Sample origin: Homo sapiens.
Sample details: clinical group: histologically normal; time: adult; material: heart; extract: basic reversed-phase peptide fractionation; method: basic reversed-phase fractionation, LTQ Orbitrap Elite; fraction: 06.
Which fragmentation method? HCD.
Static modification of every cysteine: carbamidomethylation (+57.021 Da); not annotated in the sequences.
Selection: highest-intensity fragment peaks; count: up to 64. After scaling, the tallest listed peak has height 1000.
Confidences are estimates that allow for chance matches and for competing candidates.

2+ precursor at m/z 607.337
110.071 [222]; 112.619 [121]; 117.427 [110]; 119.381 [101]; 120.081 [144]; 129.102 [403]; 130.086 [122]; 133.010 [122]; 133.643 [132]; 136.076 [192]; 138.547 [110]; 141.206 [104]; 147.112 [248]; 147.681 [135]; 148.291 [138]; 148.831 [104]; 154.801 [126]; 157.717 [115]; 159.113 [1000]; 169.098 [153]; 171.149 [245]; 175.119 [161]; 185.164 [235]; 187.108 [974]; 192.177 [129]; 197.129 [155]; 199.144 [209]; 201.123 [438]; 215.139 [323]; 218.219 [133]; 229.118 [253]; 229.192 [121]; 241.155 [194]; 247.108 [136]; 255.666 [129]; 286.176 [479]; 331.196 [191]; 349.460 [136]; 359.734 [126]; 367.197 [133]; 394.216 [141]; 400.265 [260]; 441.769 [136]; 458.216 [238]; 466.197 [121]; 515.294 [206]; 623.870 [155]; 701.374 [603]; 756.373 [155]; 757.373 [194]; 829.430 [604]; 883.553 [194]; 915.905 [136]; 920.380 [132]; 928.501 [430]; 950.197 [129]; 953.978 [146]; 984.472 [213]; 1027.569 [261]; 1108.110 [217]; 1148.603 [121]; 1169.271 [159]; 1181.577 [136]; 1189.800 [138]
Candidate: SVVVQWDRPK 99%
Modifications: none
Theoretical neutral mass: 1212.6615 Da
Organism: Homo sapiens
Neutral mass: 1212.659 Da
Ion assignments:
y1-H2O 129.10
y1-NH3 130.09
y1 147.11
a2 159.11
b2-H2O 169.10
b2 187.11
b3 286.18
y3 400.27
WDR internal 458.22
y4 515.29
y5 701.37
y6 829.43
y7 928.50
y8 1027.57